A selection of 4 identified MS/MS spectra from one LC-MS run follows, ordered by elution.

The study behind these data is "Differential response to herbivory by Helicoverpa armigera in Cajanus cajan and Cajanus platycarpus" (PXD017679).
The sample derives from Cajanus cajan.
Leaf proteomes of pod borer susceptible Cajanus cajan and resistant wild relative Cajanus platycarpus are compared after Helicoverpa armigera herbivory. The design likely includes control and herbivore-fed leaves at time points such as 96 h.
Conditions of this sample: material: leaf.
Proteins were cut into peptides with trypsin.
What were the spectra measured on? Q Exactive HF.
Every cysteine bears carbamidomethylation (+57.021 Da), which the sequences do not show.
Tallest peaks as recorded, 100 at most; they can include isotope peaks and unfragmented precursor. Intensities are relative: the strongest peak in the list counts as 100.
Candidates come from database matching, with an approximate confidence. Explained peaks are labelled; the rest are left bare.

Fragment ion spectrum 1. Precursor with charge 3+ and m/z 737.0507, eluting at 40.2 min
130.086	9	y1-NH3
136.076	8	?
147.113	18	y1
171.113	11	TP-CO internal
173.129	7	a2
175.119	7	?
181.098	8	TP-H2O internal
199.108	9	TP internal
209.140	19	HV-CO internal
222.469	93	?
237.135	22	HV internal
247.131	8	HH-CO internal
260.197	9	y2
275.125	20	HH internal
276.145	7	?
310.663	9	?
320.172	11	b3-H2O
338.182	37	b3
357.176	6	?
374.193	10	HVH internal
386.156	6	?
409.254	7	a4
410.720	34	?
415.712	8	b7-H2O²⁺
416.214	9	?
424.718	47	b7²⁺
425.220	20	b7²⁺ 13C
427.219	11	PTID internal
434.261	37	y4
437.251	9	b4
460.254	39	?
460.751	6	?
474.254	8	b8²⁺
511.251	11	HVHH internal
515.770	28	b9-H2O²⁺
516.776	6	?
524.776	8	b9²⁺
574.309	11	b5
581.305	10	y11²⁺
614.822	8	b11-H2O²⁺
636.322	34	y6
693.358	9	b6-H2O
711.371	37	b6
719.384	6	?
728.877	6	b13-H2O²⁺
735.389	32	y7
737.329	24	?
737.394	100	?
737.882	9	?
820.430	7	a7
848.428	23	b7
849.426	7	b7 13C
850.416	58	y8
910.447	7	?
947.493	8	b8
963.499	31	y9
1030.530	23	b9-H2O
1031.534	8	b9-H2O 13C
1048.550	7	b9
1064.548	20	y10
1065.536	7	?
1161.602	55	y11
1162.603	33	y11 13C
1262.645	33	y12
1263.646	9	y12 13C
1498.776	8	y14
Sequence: VTHVHHHVTPTIDVSDSSLK 0.99
Formula: C96H153N29O31
Precursor error: +0.7 ppm
Share of listed intensity explained: 69%
Species: Cajanus cajan
Order not shown by the fragments: V1-H3, S15-D16

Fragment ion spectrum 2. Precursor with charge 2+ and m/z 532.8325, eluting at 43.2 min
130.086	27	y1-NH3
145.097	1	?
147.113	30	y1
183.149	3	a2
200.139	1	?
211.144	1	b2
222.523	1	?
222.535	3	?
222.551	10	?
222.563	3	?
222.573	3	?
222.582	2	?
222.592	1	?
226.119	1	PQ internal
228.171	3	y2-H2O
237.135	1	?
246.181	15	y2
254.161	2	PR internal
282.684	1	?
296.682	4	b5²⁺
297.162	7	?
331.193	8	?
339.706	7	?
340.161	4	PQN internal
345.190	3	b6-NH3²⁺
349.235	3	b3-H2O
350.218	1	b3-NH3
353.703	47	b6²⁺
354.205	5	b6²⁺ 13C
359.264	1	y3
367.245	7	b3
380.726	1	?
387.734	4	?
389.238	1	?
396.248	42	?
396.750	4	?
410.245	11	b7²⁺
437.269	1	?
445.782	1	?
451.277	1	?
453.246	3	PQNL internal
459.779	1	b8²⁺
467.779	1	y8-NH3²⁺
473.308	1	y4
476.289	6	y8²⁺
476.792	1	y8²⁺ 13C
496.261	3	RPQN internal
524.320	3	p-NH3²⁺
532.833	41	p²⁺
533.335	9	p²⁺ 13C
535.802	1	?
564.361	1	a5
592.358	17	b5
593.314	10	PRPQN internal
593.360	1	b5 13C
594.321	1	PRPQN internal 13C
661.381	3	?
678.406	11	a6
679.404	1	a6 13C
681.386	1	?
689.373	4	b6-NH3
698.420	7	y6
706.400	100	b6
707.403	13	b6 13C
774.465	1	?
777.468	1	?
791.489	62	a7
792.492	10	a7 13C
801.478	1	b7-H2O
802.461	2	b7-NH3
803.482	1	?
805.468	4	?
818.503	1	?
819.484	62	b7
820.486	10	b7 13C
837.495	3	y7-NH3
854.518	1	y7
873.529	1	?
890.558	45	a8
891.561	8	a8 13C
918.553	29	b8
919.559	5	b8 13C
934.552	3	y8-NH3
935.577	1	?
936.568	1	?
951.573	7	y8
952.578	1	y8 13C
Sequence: LPRPQNLVK 0.99
Formula: C48H85N15O12
Precursor error: +0.2 ppm
Share of listed intensity explained: 85%
Species: Cajanus cajan
Order not shown by the fragments: P4-Q5

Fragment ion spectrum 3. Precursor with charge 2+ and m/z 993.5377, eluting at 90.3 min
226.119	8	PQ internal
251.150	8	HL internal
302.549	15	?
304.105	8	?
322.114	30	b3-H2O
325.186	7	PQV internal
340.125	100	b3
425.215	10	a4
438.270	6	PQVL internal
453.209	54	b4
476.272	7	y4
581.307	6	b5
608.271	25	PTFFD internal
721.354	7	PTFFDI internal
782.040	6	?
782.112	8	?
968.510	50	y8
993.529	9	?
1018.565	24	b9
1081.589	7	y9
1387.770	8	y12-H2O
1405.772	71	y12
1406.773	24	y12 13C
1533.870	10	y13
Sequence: DSHLKPQVLPTFFDITK 0.90
Formula: C93H144N22O26
Precursor error: -0.7 ppm
Share of listed intensity explained: 91%
Species: Cajanus cajan
Order not shown by the fragments: D1-H3, P6-V8, P10-F13, D14-K17

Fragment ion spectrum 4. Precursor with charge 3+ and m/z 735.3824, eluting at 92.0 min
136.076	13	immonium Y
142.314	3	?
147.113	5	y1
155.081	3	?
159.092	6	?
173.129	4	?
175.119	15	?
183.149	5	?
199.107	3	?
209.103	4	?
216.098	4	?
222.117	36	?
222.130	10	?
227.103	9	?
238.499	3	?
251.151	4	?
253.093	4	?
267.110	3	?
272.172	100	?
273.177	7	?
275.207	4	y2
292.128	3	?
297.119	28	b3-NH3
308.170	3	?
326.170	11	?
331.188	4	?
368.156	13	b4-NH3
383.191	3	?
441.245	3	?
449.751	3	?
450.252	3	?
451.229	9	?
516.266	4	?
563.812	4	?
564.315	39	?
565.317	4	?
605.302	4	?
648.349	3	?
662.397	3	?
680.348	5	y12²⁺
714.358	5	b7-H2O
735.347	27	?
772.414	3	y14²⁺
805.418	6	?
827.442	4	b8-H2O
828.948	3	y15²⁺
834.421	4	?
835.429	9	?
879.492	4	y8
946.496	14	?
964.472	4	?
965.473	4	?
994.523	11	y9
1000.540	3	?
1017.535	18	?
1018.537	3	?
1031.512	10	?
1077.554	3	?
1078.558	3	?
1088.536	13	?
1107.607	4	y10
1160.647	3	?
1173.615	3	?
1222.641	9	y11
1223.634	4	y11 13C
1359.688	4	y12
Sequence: QGQAYIALHDIDAAVESFKK 0.90
Formula: C99H154N26O31
Precursor error: -0.9 ppm
Share of listed intensity explained: 21%
Species: Cajanus cajan
Order not shown by the fragments: Q1-Y5, A7-L8, A13-F18